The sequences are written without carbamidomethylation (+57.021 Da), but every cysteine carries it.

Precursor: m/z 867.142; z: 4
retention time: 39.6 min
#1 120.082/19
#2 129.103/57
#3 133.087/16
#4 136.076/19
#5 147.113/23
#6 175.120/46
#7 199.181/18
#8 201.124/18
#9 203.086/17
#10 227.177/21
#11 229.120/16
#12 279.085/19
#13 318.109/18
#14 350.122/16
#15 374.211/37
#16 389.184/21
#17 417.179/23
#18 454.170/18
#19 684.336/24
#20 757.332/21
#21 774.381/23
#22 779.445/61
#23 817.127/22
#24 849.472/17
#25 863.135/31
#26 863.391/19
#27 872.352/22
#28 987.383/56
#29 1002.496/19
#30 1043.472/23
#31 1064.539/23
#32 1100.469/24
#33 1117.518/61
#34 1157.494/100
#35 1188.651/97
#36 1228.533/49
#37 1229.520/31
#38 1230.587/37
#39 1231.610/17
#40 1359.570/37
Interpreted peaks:
ion	m/z
y1 +R	175.120
y6	774.381
y8 +EV	1002.496
y9 +D	1117.518
y11 2+ +HI	684.336
b4	454.170
Best hit: SNHDGADETSEKEQQEAIEHIDEVQNEIDR [0.60]
Precursor neutral mass: 3464.539 Da

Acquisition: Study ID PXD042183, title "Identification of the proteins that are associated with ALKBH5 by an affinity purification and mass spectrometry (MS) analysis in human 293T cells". This sample is of Homo sapiens origin. The sample: strain: HEK293T; material: nuclear extract; genotype: overexpression of HA-tagged ALKBH5; treatment: anti-HA affinity purification (bait HA-ALKBH5); medium: DMEM with 10% fetal bovine serum; extract: anti-HA immunoprecipitate, in-gel. The proteins had been digested by trypsin. How were the spectra acquired? On Q Exactive, using HCD.